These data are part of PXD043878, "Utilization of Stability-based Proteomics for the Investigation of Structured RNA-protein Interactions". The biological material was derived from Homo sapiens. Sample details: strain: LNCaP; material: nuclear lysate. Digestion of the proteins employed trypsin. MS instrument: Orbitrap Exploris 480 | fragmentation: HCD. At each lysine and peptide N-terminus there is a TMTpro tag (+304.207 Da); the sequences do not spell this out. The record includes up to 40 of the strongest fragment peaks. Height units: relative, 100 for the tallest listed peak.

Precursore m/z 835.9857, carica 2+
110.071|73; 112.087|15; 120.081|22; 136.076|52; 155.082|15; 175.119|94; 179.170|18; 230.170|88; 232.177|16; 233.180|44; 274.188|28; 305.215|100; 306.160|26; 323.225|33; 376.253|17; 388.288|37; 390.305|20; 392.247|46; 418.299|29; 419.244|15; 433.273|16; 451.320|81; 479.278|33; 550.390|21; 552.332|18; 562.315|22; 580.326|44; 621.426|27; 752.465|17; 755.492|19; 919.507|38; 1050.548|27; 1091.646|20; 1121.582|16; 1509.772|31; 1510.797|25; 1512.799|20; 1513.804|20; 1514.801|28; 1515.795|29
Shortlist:
1. SSTPIEMAVK: 99%
Modified residues: only the fixed ones | Formula: C61[13C]14H129N13[15N]4O22S | Mass error: -0.1 ppm | Bond coverage: 7 of 9 | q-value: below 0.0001 | Protein match: CTP synthase 2 (CTPS2, Q9NRF8) | Residues: 218-227 | Species: Homo sapiens
Assigned peaks:
110.071|73 <none>; 112.087|15 <none>; 120.081|22 <none>; 136.076|52 <none>; 155.082|15 <none>; 175.119|94 <none>; 179.170|18 <none>; 230.170|88 <none>; 232.177|16 <none>; 233.180|44 <none>; 274.188|28 <none>; 305.215|100 <intact tag>; 306.160|26 <none>; 323.225|33 <none>; 376.253|17 <none>; 388.288|37 <none>; 390.305|20 <none>; 392.247|46 <b1>; 418.299|29 <none>; 419.244|15 <none>; 433.273|16 <none>; 451.320|81 <y1>; 479.278|33 <b2>; 550.390|21 <y2>; 552.332|18 <a3>; 562.315|22 <b3-H2O>; 580.326|44 <b3>; 621.426|27 <y3>; 752.465|17 <y4>; 755.492|19 <none>; 919.507|38 <b6>; 1050.548|27 <b7>; 1091.646|20 <y7>; 1121.582|16 <b8>; 1509.772|31 <none>; 1510.797|25 <none>; 1512.799|20 <none>; 1513.804|20 <none>; 1514.801|28 <none>; 1515.795|29 <none>